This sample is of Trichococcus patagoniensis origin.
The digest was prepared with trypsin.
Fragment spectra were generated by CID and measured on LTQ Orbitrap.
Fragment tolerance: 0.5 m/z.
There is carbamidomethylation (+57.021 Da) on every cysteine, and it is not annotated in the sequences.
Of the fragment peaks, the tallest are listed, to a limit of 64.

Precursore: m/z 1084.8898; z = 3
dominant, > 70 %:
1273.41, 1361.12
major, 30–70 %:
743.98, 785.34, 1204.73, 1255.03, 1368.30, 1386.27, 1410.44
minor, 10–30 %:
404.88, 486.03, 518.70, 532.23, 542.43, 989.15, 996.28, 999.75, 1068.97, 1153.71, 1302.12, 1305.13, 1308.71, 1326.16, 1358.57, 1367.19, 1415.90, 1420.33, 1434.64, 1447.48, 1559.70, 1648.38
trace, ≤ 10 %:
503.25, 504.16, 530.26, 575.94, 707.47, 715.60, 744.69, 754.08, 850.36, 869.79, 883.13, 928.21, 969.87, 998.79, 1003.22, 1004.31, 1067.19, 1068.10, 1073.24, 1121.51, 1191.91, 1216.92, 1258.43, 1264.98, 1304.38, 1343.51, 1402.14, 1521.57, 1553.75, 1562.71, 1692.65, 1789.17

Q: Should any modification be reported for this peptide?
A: Yes. Modification entry: oxidation on M2.

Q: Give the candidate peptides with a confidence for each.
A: GM(ox)DIVIVTTANTDEESRELLTQLGMPFQK, probability 99%

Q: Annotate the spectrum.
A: 1273.41 b23++ | 1361.12 y24++ | 1255.03 y22++ | 1204.73 y21++ | 1410.44 y25++ | 1358.57 b25-H2O++ | 1302.12 b24++ | 1305.13 y23++ | 532.23 b5 | 1692.65 b16 | 1553.75 b28++ | 707.47 y6